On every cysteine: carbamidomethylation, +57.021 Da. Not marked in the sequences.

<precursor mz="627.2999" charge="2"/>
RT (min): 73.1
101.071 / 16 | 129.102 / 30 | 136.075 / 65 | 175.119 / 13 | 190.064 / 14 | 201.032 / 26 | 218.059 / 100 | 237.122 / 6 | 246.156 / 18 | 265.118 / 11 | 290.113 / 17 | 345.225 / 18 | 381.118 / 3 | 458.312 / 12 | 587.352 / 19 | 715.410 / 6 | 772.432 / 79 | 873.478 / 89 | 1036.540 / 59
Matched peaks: Q immonium = 101.071; Y immonium = 136.075; y1 = 175.119; a2 = 190.064; b2 = 218.059; internal YT-CO = 237.122; y2 = 246.156; internal YT = 265.118; y3 = 345.225; b3 = 381.118; y4 = 458.312; y5 = 587.352; y6 = 715.410; y7 = 772.432; y8 = 873.478; y9 = 1036.540
ID: GCYTGQEIVAR - 0.99
Formula: C52H84N16O18S; Protein match: Uncharacterized protein (PP_1423, Q88MZ5); Residues: 210-220; Organism: Pseudomonas putida; Precursor neutral mass: 1252.585 Da; Stretches of unproven order: G1-C2

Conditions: The sample material stems from Pseudomonas putida KT2440. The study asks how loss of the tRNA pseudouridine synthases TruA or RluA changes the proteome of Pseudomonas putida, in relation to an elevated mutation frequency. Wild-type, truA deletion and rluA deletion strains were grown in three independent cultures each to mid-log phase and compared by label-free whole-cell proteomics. Sample details: strain: PaW85 (KT2440 isogenic); material: whole cells; genotype: wild type; medium: M9 glucose + casamino acids; time: mid-log phase. Proteins were digested with trypsin. Instrument used: LTQ Orbitrap XL.